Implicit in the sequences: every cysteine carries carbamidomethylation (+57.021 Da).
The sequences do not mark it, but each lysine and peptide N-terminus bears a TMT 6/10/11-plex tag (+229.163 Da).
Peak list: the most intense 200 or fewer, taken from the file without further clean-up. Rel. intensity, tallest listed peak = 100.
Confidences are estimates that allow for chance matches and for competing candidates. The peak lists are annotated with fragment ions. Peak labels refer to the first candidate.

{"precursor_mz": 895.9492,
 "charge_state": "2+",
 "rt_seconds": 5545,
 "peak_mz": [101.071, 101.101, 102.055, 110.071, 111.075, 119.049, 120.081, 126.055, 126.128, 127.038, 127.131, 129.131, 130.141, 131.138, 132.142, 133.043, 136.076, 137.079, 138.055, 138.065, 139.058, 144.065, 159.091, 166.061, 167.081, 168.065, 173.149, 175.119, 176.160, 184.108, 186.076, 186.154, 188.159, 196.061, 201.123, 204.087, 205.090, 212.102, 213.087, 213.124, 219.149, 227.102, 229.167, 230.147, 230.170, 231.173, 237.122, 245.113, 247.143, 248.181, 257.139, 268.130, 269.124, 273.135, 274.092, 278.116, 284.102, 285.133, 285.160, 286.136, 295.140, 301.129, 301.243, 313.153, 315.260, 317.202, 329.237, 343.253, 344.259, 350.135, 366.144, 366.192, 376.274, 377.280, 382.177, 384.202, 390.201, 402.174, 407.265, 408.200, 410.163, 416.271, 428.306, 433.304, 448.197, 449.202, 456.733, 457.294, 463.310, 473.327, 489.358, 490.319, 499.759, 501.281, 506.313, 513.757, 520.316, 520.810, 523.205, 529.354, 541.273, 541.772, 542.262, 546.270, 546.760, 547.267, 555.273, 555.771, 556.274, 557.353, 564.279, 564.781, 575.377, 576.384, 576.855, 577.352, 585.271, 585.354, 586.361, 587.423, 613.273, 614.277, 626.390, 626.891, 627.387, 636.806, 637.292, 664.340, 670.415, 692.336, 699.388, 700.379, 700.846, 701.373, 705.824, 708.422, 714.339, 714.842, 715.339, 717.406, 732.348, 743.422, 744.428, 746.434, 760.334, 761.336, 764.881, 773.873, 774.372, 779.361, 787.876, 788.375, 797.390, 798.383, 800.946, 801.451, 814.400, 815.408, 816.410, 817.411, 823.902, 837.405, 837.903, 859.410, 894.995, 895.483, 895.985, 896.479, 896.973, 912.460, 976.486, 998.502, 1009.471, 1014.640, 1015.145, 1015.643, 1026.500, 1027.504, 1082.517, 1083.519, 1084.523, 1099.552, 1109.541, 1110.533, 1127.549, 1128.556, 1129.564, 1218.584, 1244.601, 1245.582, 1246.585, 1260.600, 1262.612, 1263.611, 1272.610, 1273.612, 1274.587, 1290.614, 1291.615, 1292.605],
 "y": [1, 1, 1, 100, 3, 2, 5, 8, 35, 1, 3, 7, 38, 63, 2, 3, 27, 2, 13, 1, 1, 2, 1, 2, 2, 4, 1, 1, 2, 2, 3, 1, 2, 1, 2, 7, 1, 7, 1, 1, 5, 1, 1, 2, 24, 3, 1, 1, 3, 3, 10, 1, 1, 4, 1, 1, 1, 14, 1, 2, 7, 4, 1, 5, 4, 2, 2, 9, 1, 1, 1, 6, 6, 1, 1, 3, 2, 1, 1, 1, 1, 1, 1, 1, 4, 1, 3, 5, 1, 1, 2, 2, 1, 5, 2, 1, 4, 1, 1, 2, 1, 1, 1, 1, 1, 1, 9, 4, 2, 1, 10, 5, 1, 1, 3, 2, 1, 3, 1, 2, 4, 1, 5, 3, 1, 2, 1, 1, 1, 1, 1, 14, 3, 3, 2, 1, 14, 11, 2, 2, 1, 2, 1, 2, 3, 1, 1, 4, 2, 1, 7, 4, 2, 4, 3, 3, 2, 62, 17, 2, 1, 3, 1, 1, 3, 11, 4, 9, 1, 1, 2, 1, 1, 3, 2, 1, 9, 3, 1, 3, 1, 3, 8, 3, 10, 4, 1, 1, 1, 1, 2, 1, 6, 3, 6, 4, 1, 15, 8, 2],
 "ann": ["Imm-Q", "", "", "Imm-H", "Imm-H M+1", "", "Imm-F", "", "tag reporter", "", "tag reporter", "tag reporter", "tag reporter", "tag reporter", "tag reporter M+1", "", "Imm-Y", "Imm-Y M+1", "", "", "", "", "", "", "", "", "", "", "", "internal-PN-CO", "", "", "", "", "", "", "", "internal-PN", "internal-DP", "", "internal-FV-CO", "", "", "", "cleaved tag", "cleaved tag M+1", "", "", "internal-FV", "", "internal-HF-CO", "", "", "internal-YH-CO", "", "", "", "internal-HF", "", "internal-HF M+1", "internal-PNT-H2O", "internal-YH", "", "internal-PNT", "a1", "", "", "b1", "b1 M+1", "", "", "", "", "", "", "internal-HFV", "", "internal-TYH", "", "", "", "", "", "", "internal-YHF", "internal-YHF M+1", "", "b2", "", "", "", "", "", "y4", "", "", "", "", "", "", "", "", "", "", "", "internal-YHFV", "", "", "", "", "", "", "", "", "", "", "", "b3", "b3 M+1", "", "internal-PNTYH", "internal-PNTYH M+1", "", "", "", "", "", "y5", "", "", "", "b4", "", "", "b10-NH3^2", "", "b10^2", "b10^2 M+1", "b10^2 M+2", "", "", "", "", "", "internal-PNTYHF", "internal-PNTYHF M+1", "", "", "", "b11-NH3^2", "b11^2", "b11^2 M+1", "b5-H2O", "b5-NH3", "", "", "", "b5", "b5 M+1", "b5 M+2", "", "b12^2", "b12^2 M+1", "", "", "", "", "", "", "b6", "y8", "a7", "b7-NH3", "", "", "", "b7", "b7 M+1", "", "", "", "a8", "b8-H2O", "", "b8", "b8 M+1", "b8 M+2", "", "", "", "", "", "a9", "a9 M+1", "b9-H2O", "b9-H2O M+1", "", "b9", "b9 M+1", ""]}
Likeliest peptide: LNQDDPNTYHFVV
Assignment confidence: firm
Formula: C78[13C]4H120N19[15N]O25; Error: +0.0 ppm; Explained intensity: 70%; Cleavages seen: 12 of 12; Protein match: Deoxyribonuclease-1 (DNASE1, Q4AEE3); Species: Equus caballus; Specificity: one end was not made by the enzyme

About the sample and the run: Source organism: Equus caballus. Sample details: material: saliva; mixed conditions: acute abdominal disease and healthy horses with pooled internal standard. Enzyme: trypsin. The measurements were made on Q Exactive Plus.